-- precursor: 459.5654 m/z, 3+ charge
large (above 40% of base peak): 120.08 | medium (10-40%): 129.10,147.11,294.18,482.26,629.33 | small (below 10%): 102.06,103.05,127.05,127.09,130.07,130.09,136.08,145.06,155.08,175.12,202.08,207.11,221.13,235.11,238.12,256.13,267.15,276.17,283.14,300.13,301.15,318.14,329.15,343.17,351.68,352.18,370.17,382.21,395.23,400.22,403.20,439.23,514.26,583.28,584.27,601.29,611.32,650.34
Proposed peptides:
* [+57.0215]-DKVNSFFSTFK [50%]
* DK[+57.0215]VNSFFSTFK [20%]
* D[+57.0215]KVNSFFSTFK [5%]
Positional isomers that this scan does not fully resolve.
Labelled peaks, taking the likeliest candidate: imm F (120.08), y(5) (629.33), y(1)-H2O (129.10), y(4) (482.26), y(2) (294.18), y(1) (147.11), b(2) (301.15), y(3) (395.23), internal SF-CO (207.11), y(1)-NH3 (130.09), b(5) (601.29), b(5)-H2O (583.28), b(2)-H2O (283.14), a(1) (145.06), y(2)-H2O (276.17), b(3)-H2O (382.21), b(4) (514.26), y(5)-H2O (611.32), internal NS (202.08), internal SF (235.11), b(3) (400.22)

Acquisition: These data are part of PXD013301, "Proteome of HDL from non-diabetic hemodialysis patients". The biological material was derived from Homo sapiens. The study characterises the protein composition of HDL particles isolated from plasma of non-diabetic hemodialysis patients and compares it with HDL from healthy potential kidney donors. Label-free quantification identifies HDL proteins that are more or less abundant in hemodialysis patients. Proteins were digested with trypsin. The spectra were recorded on Q Exactive.